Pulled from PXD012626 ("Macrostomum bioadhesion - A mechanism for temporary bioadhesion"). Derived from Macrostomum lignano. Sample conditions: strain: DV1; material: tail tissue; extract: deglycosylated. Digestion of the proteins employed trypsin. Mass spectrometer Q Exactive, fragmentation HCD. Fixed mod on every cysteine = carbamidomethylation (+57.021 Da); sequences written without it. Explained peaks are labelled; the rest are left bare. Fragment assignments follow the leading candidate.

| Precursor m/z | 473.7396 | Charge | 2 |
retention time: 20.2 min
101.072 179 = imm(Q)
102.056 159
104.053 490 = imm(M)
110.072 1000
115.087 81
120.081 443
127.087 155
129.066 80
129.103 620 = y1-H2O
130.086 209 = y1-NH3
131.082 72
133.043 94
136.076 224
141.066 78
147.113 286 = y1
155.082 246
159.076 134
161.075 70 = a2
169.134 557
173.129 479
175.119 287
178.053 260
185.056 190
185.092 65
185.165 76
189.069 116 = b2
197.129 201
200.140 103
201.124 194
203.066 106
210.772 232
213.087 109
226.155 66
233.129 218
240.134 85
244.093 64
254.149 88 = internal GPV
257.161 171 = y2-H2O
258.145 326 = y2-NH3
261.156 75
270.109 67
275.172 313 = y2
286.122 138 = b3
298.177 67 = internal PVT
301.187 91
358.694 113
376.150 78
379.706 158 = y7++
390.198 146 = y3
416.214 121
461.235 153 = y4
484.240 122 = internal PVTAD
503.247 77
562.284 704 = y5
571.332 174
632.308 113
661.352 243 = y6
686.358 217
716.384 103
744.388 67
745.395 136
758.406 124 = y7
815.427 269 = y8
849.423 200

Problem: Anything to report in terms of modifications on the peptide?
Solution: No modifications to list.

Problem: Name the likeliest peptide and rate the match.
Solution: MGPVTADQK (secure)

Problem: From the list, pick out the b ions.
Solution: b2 and b3.

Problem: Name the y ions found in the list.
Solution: y1, y2, y3, y4, y5, y6, y7 and y8.